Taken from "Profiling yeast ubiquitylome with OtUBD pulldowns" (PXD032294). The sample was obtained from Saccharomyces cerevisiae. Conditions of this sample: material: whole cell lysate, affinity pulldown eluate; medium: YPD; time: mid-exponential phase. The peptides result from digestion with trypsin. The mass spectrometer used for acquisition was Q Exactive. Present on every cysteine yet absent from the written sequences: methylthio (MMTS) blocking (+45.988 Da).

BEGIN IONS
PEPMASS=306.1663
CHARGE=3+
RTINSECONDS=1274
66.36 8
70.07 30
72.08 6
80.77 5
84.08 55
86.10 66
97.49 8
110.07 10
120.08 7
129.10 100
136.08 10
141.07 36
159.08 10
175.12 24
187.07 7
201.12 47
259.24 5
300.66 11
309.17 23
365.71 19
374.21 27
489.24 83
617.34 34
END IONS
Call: ADIKDAQR [0.99]
Modifications: none | Elemental formula: C37H65N13O14 | Calculated mass: 915.4774 Da | Precursor mass error: -0.4 ppm | Protein: Protein SSO2 (SSO2, P39926) | Position in protein: 100-107 | Observed mass: 915.477 Da | Stretches of unproven order: A1-D2, A6-Q7
Fragment annotation:
imm K-NH3 84.08
imm L/I 86.10
a2 159.08
y1 175.12
b2 187.07
y5-NH3²⁺ 300.66
y5²⁺ 309.17
y6²⁺ 365.71
y3 374.21
y4 489.24
y5 617.34